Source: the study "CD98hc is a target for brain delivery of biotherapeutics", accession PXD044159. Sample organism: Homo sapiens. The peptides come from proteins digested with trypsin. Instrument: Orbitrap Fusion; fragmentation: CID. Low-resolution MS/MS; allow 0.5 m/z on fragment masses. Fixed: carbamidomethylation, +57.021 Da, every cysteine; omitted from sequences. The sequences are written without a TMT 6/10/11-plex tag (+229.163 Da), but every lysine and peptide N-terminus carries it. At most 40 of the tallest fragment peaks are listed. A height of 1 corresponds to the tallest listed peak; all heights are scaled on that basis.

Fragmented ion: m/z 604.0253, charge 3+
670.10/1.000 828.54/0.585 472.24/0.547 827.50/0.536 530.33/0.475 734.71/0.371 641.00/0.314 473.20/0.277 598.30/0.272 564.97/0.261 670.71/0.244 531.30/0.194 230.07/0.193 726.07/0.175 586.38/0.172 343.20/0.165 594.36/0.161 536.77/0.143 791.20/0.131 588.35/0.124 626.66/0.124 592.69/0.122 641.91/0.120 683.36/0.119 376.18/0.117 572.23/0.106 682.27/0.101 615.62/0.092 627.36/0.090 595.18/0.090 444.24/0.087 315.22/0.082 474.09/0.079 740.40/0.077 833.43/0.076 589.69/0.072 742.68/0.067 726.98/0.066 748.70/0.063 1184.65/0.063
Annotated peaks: y1 +K (376.18); y3 +PG (530.33); y9++ (536.77); y10++ +G (564.97); y12++ +PL (670.10); y13++ +E (734.71); b1 +L (343.20); b2 +E (472.24); b4 +PL (682.27); b11++ (641.00); a1 (315.22); a2 (444.24); prec-H2O+++ (598.30); y3 M+1 (531.30)
Putative peptide: LEPLGPGSSGRPGK [highly likely, 90%]
Modified residues: only the fixed ones | Monoisotopic mass: 1809.0514 Da | Explained intensity: 51% | Backbone bonds with an ion: 6 of 13 | Protein: Protein bassoon (BSN, Q9UPA5) | Protein positions: 3254-3267 | Organism: Homo sapiens | Precursor neutral mass: 1809.054 Da | Order not fixed by the main ion series: P3-L4, P6-R11, P12-G13